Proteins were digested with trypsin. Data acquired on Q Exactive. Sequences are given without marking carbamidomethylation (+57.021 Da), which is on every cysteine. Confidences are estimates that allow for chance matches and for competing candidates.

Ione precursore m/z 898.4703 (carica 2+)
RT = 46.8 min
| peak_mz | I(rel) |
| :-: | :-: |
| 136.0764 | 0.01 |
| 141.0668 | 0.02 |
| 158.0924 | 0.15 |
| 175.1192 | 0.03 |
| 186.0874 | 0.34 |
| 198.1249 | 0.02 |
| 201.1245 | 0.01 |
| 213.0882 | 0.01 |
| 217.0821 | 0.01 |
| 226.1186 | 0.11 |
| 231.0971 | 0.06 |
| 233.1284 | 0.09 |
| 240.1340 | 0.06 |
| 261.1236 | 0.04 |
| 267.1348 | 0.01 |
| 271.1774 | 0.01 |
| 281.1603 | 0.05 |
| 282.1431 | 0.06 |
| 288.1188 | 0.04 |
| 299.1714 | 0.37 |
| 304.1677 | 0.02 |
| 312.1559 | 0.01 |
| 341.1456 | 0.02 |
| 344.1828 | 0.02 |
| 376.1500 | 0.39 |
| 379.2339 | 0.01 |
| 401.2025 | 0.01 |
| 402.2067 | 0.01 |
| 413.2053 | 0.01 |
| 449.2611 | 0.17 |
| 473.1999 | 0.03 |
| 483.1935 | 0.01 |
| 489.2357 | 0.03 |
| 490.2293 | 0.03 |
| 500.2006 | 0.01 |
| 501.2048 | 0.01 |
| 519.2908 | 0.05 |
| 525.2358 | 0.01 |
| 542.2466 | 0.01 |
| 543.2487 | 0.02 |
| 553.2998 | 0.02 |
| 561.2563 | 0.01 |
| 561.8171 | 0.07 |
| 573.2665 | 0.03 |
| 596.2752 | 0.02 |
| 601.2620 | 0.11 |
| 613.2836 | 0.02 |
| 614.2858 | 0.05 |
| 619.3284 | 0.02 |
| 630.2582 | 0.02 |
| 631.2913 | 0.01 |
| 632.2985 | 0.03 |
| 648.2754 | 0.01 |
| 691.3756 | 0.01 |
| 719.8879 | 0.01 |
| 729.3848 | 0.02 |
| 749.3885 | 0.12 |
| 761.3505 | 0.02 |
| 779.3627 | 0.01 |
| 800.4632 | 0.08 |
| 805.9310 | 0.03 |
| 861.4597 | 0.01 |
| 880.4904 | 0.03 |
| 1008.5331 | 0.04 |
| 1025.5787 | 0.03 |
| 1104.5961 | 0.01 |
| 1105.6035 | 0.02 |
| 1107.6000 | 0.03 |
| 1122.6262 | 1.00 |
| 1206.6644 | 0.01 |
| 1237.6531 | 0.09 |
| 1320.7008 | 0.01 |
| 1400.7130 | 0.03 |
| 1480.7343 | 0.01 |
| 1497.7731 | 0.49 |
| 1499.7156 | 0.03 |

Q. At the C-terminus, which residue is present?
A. Arginine, written R.

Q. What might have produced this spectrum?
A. NAIPYDPQPPAISSGIR 99%

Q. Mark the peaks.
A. 1122.6262 -> y11 | 1497.7731 -> y14 | 376.1500 -> int. PYD | 299.1714 -> b3 | 186.0874 -> b2 | 449.2611 -> y9++ | 158.0924 -> a2 | 749.3885 -> y14++ | 601.2620 -> int. PYDPQ | 226.1186 -> int. PQ | 1237.6531 -> y12 | 233.1284 -> int. PY-CO | 800.4632 -> y8 | 561.8171 -> y11++ | 282.1431 -> b3-NH3 | 281.1603 -> b3-H2O | 519.2908 -> y5 | 261.1236 -> int. PY | 1400.7130 -> y13 | 880.4904 -> y9-NH3 | 473.1999 -> int. PYDP | 175.1192 -> y1 | 805.9310 -> y15++ | 1025.5787 -> y10 | 489.2357 -> int. IPYD | 341.1456 -> int. DPQ | 1105.6035 -> y11-NH3 | 553.2998 -> y11-NH3++ | 619.3284 -> y12++ | 198.1249 -> int. PQ-CO | 136.0764 -> immonium Y | 271.1774 -> a3 | 201.1245 -> int. IS | 213.0882 -> int. DP | 379.2339 -> int. PPAI | 1480.7343 -> y14-NH3